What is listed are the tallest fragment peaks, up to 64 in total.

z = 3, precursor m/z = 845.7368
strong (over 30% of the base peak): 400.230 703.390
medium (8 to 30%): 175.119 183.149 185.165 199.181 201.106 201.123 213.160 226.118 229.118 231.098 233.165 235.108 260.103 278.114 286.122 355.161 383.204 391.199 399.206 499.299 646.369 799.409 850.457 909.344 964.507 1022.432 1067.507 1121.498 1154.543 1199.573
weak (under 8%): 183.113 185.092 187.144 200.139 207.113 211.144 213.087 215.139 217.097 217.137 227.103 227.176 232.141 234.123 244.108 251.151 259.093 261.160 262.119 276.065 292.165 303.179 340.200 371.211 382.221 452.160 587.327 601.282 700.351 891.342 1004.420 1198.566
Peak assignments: 175.119 y1 +R | 232.141 y2 +G | 303.179 y3 +A | 400.230 y4 +P | 499.299 y5 +V | 646.369 y6 +F | 703.390 y7 +G | 850.457 y8 +F | 964.507 y9 +N | 1067.507 y10 +C | 1154.543 y11 +S | 259.093 b2 +EE | 909.344 b7 | 1022.432 b8 +I | 1121.498 b9 +V | 382.221 y4-H2O | 383.204 y4-NH3 | 891.342 b7-H2O | 1004.420 b8-H2O | 231.098 a2 | 185.165 internal-IV-CO | 201.123 internal-DI-CO | 207.113 internal-FS-CO | 213.160 internal-IV | 217.097 internal-FS-H2O | 226.118 internal-PAG | 229.118 internal-DI | 233.165 internal-LF-CO | 234.123 internal-NF-CO | 235.108 internal-FS | 261.160 internal-LF | 262.119 internal-NF | 292.165 internal-YK | 452.160 internal-FSCN
Shortlist:
#1 EEYKEDDIVLFSCNFGFVPAGR - 0.99
Modified residues: none
Molecular formula: C115H167N27O36S
Calculated monoisotopic mass: 2534.1788 Da
Precursor mass error: +3.9 ppm
Share of listed intensity explained: 67%
Bond coverage: 15 of 21
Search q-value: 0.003
Precursor neutral mass: 2534.189 Da
Residues the ladder does not order: Y3-D7, L10-F11

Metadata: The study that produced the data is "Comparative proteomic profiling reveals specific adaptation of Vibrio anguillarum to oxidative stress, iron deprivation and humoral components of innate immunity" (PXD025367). Sample details: organism: Vibrio anguillarum. The protease used was trypsin. Instrument = Q Exactive; fragmentation = HCD.